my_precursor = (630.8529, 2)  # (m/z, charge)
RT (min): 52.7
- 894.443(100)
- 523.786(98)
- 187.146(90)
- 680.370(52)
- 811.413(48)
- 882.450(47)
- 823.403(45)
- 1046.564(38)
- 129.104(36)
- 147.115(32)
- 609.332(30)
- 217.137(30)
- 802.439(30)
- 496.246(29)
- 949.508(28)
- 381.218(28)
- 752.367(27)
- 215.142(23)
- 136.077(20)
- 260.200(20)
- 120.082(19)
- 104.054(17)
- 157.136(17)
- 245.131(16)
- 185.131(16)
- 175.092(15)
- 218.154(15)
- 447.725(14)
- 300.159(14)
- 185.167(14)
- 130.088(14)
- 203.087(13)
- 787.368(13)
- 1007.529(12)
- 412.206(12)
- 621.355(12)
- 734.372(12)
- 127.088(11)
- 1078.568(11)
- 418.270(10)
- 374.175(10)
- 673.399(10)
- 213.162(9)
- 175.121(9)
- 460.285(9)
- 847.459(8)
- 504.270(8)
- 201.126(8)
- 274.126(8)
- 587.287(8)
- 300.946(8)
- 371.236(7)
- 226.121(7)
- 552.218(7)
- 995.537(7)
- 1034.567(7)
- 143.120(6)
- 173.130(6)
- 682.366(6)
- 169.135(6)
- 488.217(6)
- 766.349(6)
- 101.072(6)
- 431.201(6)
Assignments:
| m/z | ion |
|---|---|
| 120.08 | imm. F |
| 129.10 | y(1)-H2O |
| 130.09 | y(1)-NH3 |
| 147.12 | y(1) |
| 187.15 | a(2) |
| 215.14 | b(2) |
| 260.20 | y(2) |
| 300.16 | int VAE |
| 371.24 | y(3)-H2O |
| 374.18 | int PFE |
| 460.29 | y(4) |
| 488.22 | int PFEN |
| 523.79 | y(9)++ |
| 587.29 | int PFENV |
| 673.40 | y(6) |
| 802.44 | y(7) |
| 949.51 | y(8) |
| 1046.56 | y(9) |
Best hit: TLPFENVAEIK (confidence 99%)
Mass error: +12.0 ppm
Intensity explained: 38%
Backbone bonds with an ion: 7 of 10
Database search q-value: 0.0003
Residues whose order the peaks leave open: T1-L2, N6-V7, A8-E9
Looks chimeric with: KPNPEDAAALAMAIDYAK, charge 3, m/z 630.33; its peaks: y(2) 218.15, y(3) 381.22, y(4) 496.25, y(5) 609.33, y(6) 680.37, b(7) 752.37, y(7) 811.41, b(8) 823.40, y(8) 882.45, b(9) 894.44, y(9) 995.54, b(10) 1007.53, b(11) 1078.57

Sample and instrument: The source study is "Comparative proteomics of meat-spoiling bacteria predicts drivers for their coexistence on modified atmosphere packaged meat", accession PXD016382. Recorded for this sample: material: bacterial cells; medium: meat simulation medium; time: exponential growth phase. The protease here was trypsin. Mass spectrometer Q Exactive HF-X, fragmentation HCD.